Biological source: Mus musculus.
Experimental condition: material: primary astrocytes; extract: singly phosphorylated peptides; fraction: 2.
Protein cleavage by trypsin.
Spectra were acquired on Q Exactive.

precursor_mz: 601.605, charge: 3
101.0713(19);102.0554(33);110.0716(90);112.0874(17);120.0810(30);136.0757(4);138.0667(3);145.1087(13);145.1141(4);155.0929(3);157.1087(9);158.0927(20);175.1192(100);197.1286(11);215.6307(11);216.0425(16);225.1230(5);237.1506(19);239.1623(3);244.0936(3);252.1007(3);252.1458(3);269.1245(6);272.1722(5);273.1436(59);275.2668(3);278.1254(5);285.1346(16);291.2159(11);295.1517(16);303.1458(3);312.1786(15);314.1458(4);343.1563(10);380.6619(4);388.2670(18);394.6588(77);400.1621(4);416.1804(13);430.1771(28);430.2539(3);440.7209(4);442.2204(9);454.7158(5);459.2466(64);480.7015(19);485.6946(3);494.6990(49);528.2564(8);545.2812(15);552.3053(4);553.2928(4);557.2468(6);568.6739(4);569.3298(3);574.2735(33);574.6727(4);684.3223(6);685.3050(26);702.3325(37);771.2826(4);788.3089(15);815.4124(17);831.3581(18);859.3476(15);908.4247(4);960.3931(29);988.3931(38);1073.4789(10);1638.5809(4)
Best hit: (itraq4)-ERDY(ph)AEIQDFHR
Assignment confidence: 99%
Modified residues: an iTRAQ 4-plex tag on the N-terminus and phosphorylation on Y4
Formula: C72[13C]3H112N22[15N]O27P
Monoisotopic mass: 1801.7907 Da
Intensity explained: 84%
Cleavages seen: 10 of 11
Residues whose order the peaks leave open: E1-R2
Fragment matches:
* 101.0713 = imm Q
* 102.0554 = imm E
* 110.0716 = imm H
* 112.0874 = imm R-NH3
* 120.0810 = imm F
* 136.0757 = imm Y
* 145.1087 = cleaved tag
* 157.1087 = y1-H2O
* 158.0927 = y1-NH3
* 175.1192 = y1
* 215.6307 = b2++
* 216.0425 = imm Y(ph)
* 244.0936 = internal QD
* 273.1436 = b3++
* 285.1346 = internal FH
* 295.1517 = y2-NH3
* 312.1786 = y2
* 343.1563 = y5-NH3++
* 394.6588 = b4++
* 400.1621 = internal DFH
* 430.1771 = b5++
* 430.2539 = b2
* 442.2204 = y3-NH3
* 459.2466 = y3
* 485.6946 = b6-H2O++
* 494.6990 = b6++
* 528.2564 = b3-NH3
* 545.2812 = b3
* 557.2468 = y4-NH3
* 574.2735 = y4
* 684.3223 = y5-H2O
* 685.3050 = y5-NH3
* 702.3325 = y5
* 771.2826 = b4-NH3
* 788.3089 = b4
* 815.4124 = y6
* 831.3581 = a5
* 859.3476 = b5
* 960.3931 = a6
* 988.3931 = b6